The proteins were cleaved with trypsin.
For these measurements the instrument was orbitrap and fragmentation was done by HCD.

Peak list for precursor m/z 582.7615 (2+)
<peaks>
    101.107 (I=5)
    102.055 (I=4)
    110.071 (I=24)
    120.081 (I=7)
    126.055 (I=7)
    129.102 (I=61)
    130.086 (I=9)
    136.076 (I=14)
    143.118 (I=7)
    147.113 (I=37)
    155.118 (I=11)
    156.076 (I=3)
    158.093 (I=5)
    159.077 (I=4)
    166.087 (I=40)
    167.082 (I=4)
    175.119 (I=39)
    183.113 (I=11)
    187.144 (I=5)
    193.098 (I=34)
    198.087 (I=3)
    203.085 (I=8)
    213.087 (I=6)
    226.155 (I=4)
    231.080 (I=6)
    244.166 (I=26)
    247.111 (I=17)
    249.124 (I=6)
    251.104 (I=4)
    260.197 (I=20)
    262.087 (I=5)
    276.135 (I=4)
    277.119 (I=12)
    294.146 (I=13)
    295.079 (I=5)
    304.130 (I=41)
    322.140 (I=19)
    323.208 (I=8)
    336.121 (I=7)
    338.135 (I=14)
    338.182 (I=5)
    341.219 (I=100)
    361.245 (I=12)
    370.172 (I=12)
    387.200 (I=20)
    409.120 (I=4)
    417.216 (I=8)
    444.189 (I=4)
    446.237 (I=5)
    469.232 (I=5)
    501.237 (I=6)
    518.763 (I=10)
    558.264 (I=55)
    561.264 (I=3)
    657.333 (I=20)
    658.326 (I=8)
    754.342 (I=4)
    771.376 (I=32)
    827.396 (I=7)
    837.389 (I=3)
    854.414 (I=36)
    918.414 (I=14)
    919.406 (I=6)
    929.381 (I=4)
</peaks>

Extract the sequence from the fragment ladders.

Precursor record: m/z 582.7615 | charge 2+ | neutral mass 1163.508 Da.

y ions in order from the C-terminus, measured from water plus a proton (19.018):
y1 175.119: +156.101 = R
y3 387.200: +212.081 = a gap (could be D + P, in either order)
y4 501.237: +114.037 = N
y5 558.264: +57.027 = G
y6 657.333: +99.069 = V
y7 771.376: +114.043 = N
y8 918.414: +147.038 = M(+15.99)
From: last y ion; to: whole peptide (MH+); difference: 246.10 = a gap (could be M(+15.99) + V, in either order)

So far the sequence reads (246.10 Da)M(+15.99)NVGN(212.081 Da)R, with masses in place of the unread parts.

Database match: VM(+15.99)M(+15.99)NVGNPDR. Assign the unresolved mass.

Gap 246.10 -> VM(+15.99) (246.104)
Gap 212.081 -> PD (212.080)
The peptide's calculated mass is 1163.506 Da.

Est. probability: 99%
Marked peaks: 175.12 (y1); 387.20 (y3); 501.24 (y4); 558.26 (y5); 657.33 (y6); 771.38 (y7); 918.41 (y8); 247.11 (b2); 158.09 (y1-NH3); 370.17 (y3-NH3); 754.34 (y7-NH3); 854.41 (y8-CH4SO); 183.11 (b2-CH4SO); 444.19 (b4-CH4SO); 409.12 (int M(+15.99)M(+15.99)N)